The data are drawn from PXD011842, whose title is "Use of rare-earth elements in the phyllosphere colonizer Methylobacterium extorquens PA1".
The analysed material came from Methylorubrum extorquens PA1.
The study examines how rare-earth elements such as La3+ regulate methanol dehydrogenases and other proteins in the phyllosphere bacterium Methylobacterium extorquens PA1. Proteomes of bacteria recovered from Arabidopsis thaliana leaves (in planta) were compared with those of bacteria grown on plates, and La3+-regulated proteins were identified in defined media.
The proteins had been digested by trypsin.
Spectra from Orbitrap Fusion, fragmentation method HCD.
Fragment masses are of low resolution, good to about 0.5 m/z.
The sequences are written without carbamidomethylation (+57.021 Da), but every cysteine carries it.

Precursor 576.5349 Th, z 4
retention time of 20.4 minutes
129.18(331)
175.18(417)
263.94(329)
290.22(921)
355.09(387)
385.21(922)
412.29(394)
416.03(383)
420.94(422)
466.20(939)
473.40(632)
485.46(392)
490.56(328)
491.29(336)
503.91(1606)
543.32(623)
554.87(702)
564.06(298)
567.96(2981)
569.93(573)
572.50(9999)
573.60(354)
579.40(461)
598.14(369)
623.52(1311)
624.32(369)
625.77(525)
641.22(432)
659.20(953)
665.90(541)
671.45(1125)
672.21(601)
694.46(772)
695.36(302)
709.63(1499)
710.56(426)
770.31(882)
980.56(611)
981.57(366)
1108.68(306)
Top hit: QYHDDQVTAHKNATDLYKR 99%
Modifications: none | Elemental formula: C99H151N31O33 | Explained intensity: 69% | Bond coverage: 10 of 18 | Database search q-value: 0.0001 | Protein match: DUF305 domain-containing protein (BK022_13360, A0A1S1P4R1) | Residues: 128-146
Assignments:
129.18(331) unassigned
175.18(417) y1
263.94(329) unassigned
290.22(921) y4 2+
355.09(387) unassigned
385.21(922) b6-H2O 2+
412.29(394) b3-NH3
416.03(383) unassigned
420.94(422) unassigned
466.20(939) y3
473.40(632) unassigned
485.46(392) unassigned
490.56(328) unassigned
491.29(336) unassigned
503.91(1606) b13 3+
543.32(623) unassigned
554.87(702) y9 2+
564.06(298) unassigned
567.96(2981) unassigned
569.93(573) unassigned
572.50(9999) prec-H2O 4+
573.60(354) unassigned
579.40(461) y4
598.14(369) unassigned
623.52(1311) y10 2+
624.32(369) unassigned
625.77(525) unassigned
641.22(432) b5-H2O
659.20(953) b5 or y11 2+
665.90(541) unassigned
671.45(1125) y17 3+
672.21(601) unassigned
694.46(772) y5
695.36(302) y5 iso1
709.63(1499) y12 2+
710.56(426) unassigned
770.31(882) b6-NH3
980.56(611) y8
981.57(366) y8 iso1
1108.68(306) y9